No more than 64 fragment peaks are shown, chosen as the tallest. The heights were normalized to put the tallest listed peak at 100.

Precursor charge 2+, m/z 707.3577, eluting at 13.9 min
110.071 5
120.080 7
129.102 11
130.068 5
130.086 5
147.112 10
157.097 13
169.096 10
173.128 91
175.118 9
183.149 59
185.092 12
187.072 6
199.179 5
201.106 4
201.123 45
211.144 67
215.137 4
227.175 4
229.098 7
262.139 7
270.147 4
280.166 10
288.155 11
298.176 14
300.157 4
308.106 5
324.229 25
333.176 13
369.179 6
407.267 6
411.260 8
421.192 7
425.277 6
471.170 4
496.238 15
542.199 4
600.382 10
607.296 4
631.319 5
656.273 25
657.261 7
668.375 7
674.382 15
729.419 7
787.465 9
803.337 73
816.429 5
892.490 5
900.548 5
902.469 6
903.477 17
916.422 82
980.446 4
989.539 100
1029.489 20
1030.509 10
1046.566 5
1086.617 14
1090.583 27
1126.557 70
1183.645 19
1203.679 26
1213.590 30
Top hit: SLSPLLFC[Carbamidomethyl]YADK (firm)
Molecular formula: C65H100N14O19S
Calculated monoisotopic mass: 1412.7010 Da
Intensity explained: 65%
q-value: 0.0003
Residues whose order the peaks leave open: S1-L2, P4-L5
Assignments:
- imm. F, 120.080
- y1-H2O, 129.102
- y1-NH3, 130.086
- y1, 147.112
- int(SP-CO), 157.097
- a2, 173.128
- int(PL-CO), 183.149
- int(SP), 185.092
- int(AD), 187.072
- int(LL-CO), 199.179
- b2, 201.123
- int(PL), 211.144
- int(LL), 227.175
- y2, 262.139
- b3-H2O, 270.147
- int(LSP-H2O), 280.166
- b3, 288.155
- int(LSP), 298.176
- int(FC[Carbamidomethyl]), 308.106
- int(PLL), 324.229
- y3, 333.176
- int(LSPL), 411.260
- int(LFC[Carbamidomethyl]), 421.192
- int(FC[Carbamidomethyl]Y), 471.170
- y4, 496.238
- y10 2+, 607.296
- y5, 656.273
- y6, 803.337
- y7, 916.422
- y9, 1126.557
- y10, 1213.590

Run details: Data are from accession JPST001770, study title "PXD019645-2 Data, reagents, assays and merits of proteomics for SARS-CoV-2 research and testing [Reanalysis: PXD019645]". Peptides were produced with trypsin as the protease. Instrument for these spectra: Orbitrap Fusion Lumos.